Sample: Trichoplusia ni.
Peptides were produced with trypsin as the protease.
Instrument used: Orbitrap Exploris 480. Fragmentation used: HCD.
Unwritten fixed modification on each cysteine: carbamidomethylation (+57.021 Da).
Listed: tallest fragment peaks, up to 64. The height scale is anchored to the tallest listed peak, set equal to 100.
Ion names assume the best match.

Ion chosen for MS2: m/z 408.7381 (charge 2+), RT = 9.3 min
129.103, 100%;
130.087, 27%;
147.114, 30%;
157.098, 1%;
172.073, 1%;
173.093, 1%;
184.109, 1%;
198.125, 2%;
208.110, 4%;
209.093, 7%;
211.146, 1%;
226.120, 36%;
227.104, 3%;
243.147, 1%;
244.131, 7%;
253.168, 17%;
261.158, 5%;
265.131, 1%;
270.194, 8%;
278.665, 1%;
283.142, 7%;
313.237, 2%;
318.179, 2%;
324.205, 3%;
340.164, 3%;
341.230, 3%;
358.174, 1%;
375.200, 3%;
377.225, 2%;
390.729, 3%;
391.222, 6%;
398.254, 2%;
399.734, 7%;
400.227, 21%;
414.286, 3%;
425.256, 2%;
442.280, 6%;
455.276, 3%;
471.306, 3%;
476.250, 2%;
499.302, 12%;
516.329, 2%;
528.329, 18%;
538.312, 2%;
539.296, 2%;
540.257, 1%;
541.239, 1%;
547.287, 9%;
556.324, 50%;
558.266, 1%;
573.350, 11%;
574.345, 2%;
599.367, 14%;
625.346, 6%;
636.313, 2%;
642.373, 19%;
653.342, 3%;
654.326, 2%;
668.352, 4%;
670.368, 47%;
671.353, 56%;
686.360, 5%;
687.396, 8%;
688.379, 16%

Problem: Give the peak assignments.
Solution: 147.114 -> y1 | 261.158 -> y2 | 318.179 -> y3 | 375.200 -> y4 | 476.250 -> y5 | 547.287 -> y6 | 270.194 -> b2 | 341.230 -> b3 | 442.280 -> b4 | 499.302 -> b5 | 556.324 -> b6 | 278.665 -> b6^2+ | 670.368 -> b7 | 129.103 -> y1-H2O | 130.087 -> y1-NH3 | 243.147 -> y2-H2O | 244.131 -> y2-NH3 | 358.174 -> y4-NH3 | 686.360 -> y7-NH3 | 253.168 -> b2-NH3 | 324.205 -> b3-NH3 | 425.256 -> b4-NH3 | 538.312 -> b6-H2O | 539.296 -> b6-NH3 | 653.342 -> b7-NH3 | 313.237 -> a3 | 414.286 -> a4 | 471.306 -> a5 | 528.329 -> a6 | 642.373 -> a7 | 399.734 -> precursor-H2O^2+ | 400.227 -> precursor-NH3^2+ | 172.073 -> GN internal | 173.093 -> AT internal

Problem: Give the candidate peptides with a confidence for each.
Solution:
  LRATGGNK [0.99]

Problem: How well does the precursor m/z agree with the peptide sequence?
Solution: From the calculated m/z, 408.7380, an error of +0.4 ppm follows.

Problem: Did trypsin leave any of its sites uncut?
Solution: 1 found, after R2.